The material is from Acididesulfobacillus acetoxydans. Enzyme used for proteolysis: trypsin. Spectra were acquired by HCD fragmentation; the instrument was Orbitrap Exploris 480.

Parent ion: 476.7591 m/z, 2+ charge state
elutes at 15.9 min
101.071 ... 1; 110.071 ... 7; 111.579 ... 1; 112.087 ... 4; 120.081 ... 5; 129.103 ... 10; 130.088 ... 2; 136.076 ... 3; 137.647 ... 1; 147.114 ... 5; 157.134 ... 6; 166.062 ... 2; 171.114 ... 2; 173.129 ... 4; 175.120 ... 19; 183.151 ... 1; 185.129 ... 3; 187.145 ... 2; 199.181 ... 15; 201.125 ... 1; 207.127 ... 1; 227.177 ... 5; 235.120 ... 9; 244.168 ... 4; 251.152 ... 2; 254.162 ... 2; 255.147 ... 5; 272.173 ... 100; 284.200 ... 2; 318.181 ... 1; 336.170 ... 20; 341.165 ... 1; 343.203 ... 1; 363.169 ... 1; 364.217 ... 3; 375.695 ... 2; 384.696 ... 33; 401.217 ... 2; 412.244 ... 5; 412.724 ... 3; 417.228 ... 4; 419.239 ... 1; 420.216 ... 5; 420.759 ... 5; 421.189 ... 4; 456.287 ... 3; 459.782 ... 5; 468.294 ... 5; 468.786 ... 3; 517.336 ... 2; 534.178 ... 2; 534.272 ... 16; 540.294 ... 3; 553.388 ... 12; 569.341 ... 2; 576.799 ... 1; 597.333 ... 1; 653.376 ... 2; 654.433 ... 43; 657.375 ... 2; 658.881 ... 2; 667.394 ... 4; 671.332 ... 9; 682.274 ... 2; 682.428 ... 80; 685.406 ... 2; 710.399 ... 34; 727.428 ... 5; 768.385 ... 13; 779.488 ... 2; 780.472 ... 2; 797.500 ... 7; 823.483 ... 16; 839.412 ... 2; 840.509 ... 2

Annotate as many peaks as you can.
175.12 = y1 +R | 421.19 = y3 +MD | 534.27 = y4 +I | 671.33 = y5 +H | 336.17 = y5^2 | 768.39 = y6 +P | 384.70 = y6^2 | 420.22 = y7^2 +A | 185.13 = b2 +IA | 419.24 = b4 +PH | 375.70 = y6-H2O^2 | 157.13 = a2 | 110.07 = imm(H) | 112.09 = imm(R-NH3)

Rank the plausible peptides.
#1 IAPHIMDR (confidence 99%)